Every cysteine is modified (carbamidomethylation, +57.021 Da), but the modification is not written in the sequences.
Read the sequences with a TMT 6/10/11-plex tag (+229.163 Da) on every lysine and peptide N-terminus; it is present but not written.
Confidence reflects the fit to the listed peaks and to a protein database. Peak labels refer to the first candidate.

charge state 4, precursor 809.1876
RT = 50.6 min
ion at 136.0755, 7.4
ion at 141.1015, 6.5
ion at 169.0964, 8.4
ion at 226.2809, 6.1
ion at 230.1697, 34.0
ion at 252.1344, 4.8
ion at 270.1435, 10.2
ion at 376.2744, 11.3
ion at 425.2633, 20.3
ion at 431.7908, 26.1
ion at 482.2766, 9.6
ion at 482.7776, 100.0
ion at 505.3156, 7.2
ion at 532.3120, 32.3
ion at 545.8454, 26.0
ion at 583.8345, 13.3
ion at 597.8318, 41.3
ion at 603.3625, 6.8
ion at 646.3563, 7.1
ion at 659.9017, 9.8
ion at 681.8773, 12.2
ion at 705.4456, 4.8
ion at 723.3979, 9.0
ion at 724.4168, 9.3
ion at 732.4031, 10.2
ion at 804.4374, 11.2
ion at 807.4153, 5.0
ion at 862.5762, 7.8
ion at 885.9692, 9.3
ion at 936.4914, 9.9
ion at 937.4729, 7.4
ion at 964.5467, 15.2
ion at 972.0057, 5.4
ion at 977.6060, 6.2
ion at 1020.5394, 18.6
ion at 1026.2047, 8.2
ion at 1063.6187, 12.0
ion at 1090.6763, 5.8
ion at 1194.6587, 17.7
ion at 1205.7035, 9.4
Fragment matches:
136.0755 → imm Y
141.1015 → internal-PA-CO
169.0964 → internal-PA
230.1697 → tag ion
252.1344 → internal-PAT-H2O
270.1435 → internal-PAT
376.2744 → y(1)
425.2633 → b(3)^2+
431.7908 → y(3)^2+
482.7776 → b(4)^2+
505.3156 → y(2)
532.3120 → b(5)^2+
545.8454 → y(5)^2+
597.8318 → b(6)^2+
603.3625 → y(6)^2+
646.3563 → b(7)^2+
659.9017 → y(7)^2+
681.8773 → b(8)^2+
723.3979 → b(9)-H2O^2+
724.4168 → y(8)^2+
732.4031 → b(9)^2+
804.4374 → y(9)^2+
862.5762 → y(3)
885.9692 → y(10)^2+
936.4914 → y(11)^2+
964.5467 → b(4)
972.0057 → y(12)^2+
977.6060 → y(4)
1020.5394 → y(13)^2+
1063.6187 → b(5)
1090.6763 → y(5)
1194.6587 → b(6)
1205.7035 → y(6)
ID: FKDDVMPATYCEIDLDKEK [99%]
Modified residues: only the fixed ones | Chemical formula: C133[13C]16H237N27[15N]4O43S2 | Error: +1.3 ppm | Protein match: Transmembrane 9 superfamily member 3 (TM9SF3, Q9HD45) | Observed mass: 3232.721 Da

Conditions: The sample was sourced from Homo sapiens. Protease: trypsin. Precursors were fragmented using HCD; instrument: Orbitrap Fusion.